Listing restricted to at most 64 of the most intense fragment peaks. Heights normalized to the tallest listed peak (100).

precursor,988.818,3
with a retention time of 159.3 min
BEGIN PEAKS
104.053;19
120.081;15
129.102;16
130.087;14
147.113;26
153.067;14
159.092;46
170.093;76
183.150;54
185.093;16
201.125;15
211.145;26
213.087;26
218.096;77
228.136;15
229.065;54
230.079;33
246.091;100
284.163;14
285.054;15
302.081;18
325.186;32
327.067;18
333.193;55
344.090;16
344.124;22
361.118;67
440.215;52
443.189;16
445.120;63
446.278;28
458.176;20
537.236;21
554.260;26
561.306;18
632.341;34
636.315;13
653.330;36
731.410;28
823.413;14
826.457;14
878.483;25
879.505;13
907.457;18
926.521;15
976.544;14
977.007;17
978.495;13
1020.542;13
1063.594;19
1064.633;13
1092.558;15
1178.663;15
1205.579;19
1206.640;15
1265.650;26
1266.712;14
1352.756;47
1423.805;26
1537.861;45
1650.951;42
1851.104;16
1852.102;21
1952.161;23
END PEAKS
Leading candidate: NMDPLNDNVTSLLNASSDK[Carbamidomethyl]FVADLWK
Conf.: probable, 90%
Also possible: -
Mods: carbamidomethylation on K19 | Elemental formula: C129H202N34O44S | Theoretical neutral mass: 2963.4335 Da | Intensity explained: 61% | Backbone bonds with an ion: 12 of 25 | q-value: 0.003 | Protein match: Myosin-11 (MYH11, P35749) | Protein's organism: Homo sapiens | Measured neutral mass: 2963.432 Da
What each peak is: b2 (246.091), a2 (218.096), b3 (361.118), y2 (333.193), internal-PL-CO (183.150), b2-NH3 (229.065), internal-DPLN (440.215), imm W (159.092), internal-PLNDNV (653.330), y5 (632.341), internal-ND (230.079), internal-PLN (325.186), y6 (731.410), y3 (446.278), internal-DP (213.087), internal-PLNDN (554.260), y1 (147.113), internal-PL (211.145), y10 (1265.650), y7 (878.483), internal-MDP (344.124), b4 (458.176), y8 (1063.594), imm M (104.053), y4 (561.306), internal-NDNV (443.189), internal-DP-CO (185.093), y1-H2O (129.102), b3-NH3 (344.090), imm F (120.081), internal-VT (201.125), internal-LN (228.136), y1-NH3 (130.087)

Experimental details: The sample under study is from Homo sapiens. The sample: material: umbilical artery; treatment: decellularized (CHAPS then SDS detergent). The enzyme used for digestion was trypsin. Measured on LTQ (HCD).